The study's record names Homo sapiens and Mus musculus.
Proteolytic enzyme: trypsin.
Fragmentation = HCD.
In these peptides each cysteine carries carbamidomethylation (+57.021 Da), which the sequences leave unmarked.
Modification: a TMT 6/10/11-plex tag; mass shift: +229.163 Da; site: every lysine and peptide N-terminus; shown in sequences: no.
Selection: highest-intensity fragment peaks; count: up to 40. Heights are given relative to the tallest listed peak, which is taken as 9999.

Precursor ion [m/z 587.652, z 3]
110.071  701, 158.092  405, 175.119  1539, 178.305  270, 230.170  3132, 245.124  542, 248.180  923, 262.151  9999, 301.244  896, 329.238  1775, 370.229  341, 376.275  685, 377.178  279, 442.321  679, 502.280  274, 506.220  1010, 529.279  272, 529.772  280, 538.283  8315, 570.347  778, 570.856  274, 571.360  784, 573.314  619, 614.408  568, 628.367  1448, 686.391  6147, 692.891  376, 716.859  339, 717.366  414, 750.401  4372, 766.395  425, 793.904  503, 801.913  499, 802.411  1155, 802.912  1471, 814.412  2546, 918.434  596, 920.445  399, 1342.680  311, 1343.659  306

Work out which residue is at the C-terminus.
R, that is, arginine.

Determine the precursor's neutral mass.
1759.934 Da, from (m/z − 1.00728) × 3.

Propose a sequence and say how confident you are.
VIEDPKDEDSR, probability 99%

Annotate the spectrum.
262.151 y2, 538.283 y7++, 686.391 b4, 750.401 b9++, 230.170 whole tag, 814.412 internal PKDED, 329.238 b1, 175.119 y1, 628.367 b7++, 506.220 y4, 301.244 a1, 571.360 b3, 570.347 internal DPK, 442.321 b2, 245.124 y2-NH3, 717.366 y10++ isotope, 158.092 y1-NH3, 692.891 b8++, 716.859 y10++, 529.772 y7-NH3++, 377.178 y3, 570.856 b6++, 529.279 y7-H2O++

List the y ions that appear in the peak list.
y1, y2, y3, y4, y7 and y10.

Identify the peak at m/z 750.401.
Peak m/z 750.401 -> b9++: the first 9 residues (VIEDPKDED), charge 2+.

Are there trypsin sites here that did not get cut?
Total missed: 1 (after K6).

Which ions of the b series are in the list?
b1, b2, b3, b4, b6, b7, b8 and b9.